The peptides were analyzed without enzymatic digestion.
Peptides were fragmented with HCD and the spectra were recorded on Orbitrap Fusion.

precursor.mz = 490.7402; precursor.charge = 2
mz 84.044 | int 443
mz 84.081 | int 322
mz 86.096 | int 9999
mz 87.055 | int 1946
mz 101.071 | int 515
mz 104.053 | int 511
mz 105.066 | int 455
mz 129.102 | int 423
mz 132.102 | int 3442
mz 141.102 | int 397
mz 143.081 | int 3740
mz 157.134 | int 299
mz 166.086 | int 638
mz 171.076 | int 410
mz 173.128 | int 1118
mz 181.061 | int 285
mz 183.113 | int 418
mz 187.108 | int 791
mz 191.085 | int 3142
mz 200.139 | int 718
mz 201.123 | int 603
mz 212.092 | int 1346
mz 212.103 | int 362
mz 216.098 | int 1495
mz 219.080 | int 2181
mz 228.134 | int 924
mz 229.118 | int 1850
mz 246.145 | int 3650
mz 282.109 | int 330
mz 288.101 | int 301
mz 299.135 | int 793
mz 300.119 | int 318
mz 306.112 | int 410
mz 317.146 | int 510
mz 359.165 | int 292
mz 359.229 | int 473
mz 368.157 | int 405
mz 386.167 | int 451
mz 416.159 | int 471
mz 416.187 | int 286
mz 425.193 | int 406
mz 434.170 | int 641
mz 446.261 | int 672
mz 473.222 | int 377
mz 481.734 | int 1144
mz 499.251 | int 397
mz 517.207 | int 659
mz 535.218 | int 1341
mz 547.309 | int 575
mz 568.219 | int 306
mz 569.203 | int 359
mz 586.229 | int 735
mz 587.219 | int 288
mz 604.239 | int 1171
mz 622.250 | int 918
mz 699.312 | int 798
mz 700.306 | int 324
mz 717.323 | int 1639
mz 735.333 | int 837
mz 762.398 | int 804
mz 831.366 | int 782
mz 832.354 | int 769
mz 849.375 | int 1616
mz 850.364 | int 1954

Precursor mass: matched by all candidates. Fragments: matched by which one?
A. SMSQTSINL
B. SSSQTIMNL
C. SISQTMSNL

SMSQTSINL (A). b and y ions matched: 13 for A, 4 for B and 5 for C.

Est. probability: 99%
Peak labels:
132.10 y1
246.15 y2
359.23 y3
446.26 y4
547.31 y5
762.40 y7
219.08 b2
306.11 b3
434.17 b4
535.22 b5
622.25 b6
735.33 b7
849.38 b8
228.13 y2-H2O
229.12 y2-NH3
288.10 b3-H2O
416.16 b4-H2O
517.21 b5-H2O
604.24 b6-H2O
717.32 b7-H2O
831.37 b8-H2O
832.35 b8-NH3
191.09 a2
481.73 prec-H2O++
173.13 internal-SI-CO
183.11 internal-SI-H2O
201.12 internal-SI
216.10 internal-SQ
299.14 internal-SQT-H2O
317.15 internal-SQT
84.04 Q-NH3 immonium
86.10 L/I immonium
87.06 N immonium
101.07 Q immonium
104.05 M immonium